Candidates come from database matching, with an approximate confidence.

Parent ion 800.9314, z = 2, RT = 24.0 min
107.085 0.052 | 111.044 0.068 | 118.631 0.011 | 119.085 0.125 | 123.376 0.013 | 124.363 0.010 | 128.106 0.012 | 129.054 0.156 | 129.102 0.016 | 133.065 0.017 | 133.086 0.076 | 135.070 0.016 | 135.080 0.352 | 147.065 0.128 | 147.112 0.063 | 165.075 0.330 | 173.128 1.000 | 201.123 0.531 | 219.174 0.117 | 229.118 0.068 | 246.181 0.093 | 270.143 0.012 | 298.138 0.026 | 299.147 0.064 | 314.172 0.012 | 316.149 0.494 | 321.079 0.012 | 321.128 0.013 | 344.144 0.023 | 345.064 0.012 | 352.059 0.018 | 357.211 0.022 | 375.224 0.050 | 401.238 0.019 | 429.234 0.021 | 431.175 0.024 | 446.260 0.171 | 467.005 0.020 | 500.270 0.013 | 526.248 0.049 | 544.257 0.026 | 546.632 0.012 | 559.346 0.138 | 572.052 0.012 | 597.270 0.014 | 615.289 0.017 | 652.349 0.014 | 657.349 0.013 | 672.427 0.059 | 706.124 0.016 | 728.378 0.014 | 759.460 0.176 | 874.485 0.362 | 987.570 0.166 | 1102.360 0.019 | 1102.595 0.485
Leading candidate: N[Deamidated]RNLDLDSIIAEVK, probability 0.65; NRN[Deamidated]LDLDSIIAEVK, probability 0.20; NR[Deamidated]NLDLDSIIAEVK, probability 0.10
Fragment assignments, assuming the first: y1 at 147.112, y2 at 246.181, y3 at 375.224, y4 at 446.260, y5 at 559.346, y6 at 672.427, y7 at 759.460, y8 at 874.485, y9 at 987.570, y10 at 1102.595, y1-H2O at 129.102, y3-H2O at 357.211, y4-NH3 at 429.234, internal LDS-H2O at 298.138, internal IAE at 314.172, internal LDS at 316.149, internal DLD at 344.144, internal DLDS at 431.175

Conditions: Organism of origin: Homo sapiens. Fragmentation type: HCD.